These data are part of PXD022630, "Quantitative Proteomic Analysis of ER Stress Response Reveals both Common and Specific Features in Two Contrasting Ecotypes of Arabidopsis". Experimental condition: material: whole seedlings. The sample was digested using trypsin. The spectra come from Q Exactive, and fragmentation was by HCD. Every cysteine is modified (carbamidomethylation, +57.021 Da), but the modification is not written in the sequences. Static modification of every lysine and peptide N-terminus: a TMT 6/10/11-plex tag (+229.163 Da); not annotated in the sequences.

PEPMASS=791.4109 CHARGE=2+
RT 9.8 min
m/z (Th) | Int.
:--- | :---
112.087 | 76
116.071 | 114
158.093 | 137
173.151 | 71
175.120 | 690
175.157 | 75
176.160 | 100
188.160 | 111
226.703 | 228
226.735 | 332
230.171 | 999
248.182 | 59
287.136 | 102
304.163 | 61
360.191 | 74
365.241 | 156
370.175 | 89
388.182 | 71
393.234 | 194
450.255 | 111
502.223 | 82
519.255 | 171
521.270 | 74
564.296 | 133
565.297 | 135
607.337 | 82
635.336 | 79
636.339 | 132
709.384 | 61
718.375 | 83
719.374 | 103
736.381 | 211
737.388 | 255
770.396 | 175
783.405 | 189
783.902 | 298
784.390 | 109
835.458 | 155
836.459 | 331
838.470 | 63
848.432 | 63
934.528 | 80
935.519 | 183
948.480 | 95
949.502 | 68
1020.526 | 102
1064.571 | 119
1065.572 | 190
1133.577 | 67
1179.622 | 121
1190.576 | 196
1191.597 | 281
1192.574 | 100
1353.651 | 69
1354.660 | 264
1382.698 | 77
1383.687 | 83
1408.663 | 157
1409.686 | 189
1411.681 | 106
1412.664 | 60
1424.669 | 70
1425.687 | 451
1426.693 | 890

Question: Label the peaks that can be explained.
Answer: y1 +R (175.120), y2 +E (304.163), y4 +NT (519.255), b1 +Y (393.234), b2 +G (450.255), b3 +N (564.296), b4 +A (635.336), b5 +T (736.381), b6 +V (835.458), b7 +V (934.528), y1-NH3 (158.093), y2-NH3 (287.136), y3-NH3 (388.182), y4-NH3 (502.223), b5-H2O (718.375), b5-NH3 (719.374), a1 (365.241), a4 (607.337), imm R-NH3 (112.087), tag ion (230.171)

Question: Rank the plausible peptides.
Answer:
- YGNATVVENTER	high

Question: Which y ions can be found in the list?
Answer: y1, y2 and y4.